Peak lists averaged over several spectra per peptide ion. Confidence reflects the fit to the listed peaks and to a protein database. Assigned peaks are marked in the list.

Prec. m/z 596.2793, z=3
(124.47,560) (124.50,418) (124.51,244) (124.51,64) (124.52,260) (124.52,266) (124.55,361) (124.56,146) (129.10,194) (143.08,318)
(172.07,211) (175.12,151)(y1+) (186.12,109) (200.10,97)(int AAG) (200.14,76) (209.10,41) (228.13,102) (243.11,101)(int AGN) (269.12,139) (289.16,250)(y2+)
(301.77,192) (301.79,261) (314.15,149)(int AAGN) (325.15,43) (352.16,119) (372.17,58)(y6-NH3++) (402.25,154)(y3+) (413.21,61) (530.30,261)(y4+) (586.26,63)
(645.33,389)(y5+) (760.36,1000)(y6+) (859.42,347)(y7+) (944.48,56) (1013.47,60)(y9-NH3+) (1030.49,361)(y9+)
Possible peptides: {"KY(ph)SRAAGNVDDQINR": 0.55, "KYS(ph)RAAGNVDDQINR": 0.45}
Localization is not certain.
Protein match: Inner membrane protein YejM (yejM, P0AD27)

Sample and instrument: Organism of origin: Escherichia coli. Fragmentation method: HCD.